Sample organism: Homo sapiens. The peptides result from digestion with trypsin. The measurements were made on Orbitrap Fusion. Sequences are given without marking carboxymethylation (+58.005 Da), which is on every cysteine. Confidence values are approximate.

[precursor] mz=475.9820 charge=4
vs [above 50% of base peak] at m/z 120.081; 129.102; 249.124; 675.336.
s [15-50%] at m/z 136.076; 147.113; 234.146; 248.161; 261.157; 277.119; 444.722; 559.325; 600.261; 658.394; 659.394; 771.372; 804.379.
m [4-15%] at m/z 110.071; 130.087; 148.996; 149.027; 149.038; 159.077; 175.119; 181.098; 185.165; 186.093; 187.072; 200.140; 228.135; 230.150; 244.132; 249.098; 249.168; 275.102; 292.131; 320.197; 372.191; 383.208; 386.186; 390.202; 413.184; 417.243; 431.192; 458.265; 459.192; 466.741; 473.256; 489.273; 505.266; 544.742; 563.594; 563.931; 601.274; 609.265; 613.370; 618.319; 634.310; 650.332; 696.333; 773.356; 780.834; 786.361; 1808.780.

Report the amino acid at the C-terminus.
Lysine, i.e. K.

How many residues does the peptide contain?
It has 17 residues.

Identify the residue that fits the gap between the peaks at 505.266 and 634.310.
That is a gap of 129.044, so it matches glutamate (E) (residue mass 129.043).

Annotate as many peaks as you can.
Imm-H (110.071), y1-18 (129.102), y1-17 (130.087), y1 (147.113), a2 (185.165), y4-18^2 (244.132), y6^2 (386.186), y4 (505.266), y9^2 (544.742), y15^3 (563.594), y15^3 isotope (563.931), y10-18^2 (600.261), y10^2 (609.265), b6 (613.370), y5 (634.310), y6 (771.372), y14^2 (780.834), b15-18^2 (804.379)

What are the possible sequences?
VLKGNTAEGCVHETQEK
Confidence: 0.99

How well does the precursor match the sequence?
The mass error is -0.4 ppm, as the calculated m/z is 475.9822.